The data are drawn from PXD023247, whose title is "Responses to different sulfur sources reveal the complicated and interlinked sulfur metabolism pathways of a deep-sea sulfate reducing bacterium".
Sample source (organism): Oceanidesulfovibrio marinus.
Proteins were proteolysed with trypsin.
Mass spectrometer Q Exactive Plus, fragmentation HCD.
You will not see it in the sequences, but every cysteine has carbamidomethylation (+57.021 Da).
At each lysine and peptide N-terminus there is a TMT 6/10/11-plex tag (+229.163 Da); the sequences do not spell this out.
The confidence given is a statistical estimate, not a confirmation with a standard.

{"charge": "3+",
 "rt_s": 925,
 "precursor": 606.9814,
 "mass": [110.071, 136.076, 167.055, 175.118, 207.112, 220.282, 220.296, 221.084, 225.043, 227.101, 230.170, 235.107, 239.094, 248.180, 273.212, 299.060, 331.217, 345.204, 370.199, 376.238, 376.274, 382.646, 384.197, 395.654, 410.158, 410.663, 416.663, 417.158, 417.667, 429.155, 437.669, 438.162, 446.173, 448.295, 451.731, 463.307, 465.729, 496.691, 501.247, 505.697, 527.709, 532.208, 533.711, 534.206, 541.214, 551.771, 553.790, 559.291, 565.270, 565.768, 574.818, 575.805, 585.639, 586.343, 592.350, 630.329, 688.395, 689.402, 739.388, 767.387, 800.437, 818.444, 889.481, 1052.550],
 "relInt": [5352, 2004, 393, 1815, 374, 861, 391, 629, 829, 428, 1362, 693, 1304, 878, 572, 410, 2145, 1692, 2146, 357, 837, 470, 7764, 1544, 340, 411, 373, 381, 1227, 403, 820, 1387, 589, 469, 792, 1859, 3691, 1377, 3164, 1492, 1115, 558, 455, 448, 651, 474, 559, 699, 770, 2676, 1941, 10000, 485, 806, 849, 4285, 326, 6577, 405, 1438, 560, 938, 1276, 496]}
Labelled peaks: y1 376.274, y2 463.307, y3 592.350, y4 689.402, y4++ 345.204, y5 818.444, y6 889.481, y7 1052.550, b3 559.291, b4 630.329, b5 767.387, b5++ 384.197, b6++ 465.729, b7++ 501.247, b8++ 565.768, y5-H2O 800.437, a1 331.217, a5 739.388, int YA-CO 207.112, int EP 227.101, int YA 235.107, immonium H 110.071, immonium Y 136.076, whole tag 230.170
Hits:
  EEAAHYAEPESK - confident, 99%
Mods: only the fixed ones
Chemical formula: C74[13C]8H125N17[15N]2O27
Explained intensity: 56%
Backbone bonds with an ion: 9 of 11
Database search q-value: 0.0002
Observed mass: 1817.922 Da
Order not fixed by the main ion series: E1-A3